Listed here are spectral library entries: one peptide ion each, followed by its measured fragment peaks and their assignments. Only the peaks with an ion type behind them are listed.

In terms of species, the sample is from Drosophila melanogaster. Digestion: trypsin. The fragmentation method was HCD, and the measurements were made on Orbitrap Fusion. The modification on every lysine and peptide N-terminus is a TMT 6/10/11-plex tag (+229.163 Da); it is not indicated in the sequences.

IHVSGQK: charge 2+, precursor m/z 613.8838
209.14 12 internal HV-CO
230.17 100 intact tag
237.13 11 internal HV
315.26 38 a1
343.25 48 b1
376.27 20 y1
442.76 9 y6²⁺
452.32 12 a2
480.31 53 b2
504.33 6 y2
551.39 7 a3
561.35 23 y3
579.38 23 b3
604.88 2 precursor-H2O²⁺
630.38 3 y4-H2O
631.36 2 y4-NH3
648.39 83 y4
666.41 8 b4
723.43 4 b5
747.46 42 y5
823.50 2 a6
851.49 6 b6
866.50 2 y6-H2O
884.51 51 y6
Estimated confidence: high, 99%

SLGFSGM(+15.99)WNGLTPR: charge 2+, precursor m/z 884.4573
120.08 3 imm. F
158.09 3 y1-NH3
159.09 8 imm. W
175.12 11 y1
230.17 64 intact tag
255.15 19 y2-NH3
272.17 17 y2
289.21 13 a1
317.20 32 b1
356.19 9 y3-NH3
373.22 3 y3
402.29 11 a2
430.29 14 b2
487.31 17 b3
543.33 5 y5
606.38 15 a4
634.38 14 b4
640.34 3 y6-NH3
657.37 4 y6
693.41 4 a5
721.41 9 b5
778.43 14 b6
826.42 8 y7-NH3
843.45 14 y7
852.46 100 precursor-CH4SO²⁺
861.47 15 b7-CH4SO
925.47 4 b7
926.48 3 y8-CH4SO
983.51 7 y9-CH4SO
1047.55 4 b8-CH4SO
1070.54 11 y10-CH4SO
1161.59 5 b9-CH4SO
1217.61 6 y11-CH4SO
1218.61 11 b10-CH4SO
1274.63 17 y12-CH4SO
1331.69 4 b11-CH4SO
1387.71 9 y13-CH4SO
Estimated confidence: high, 99%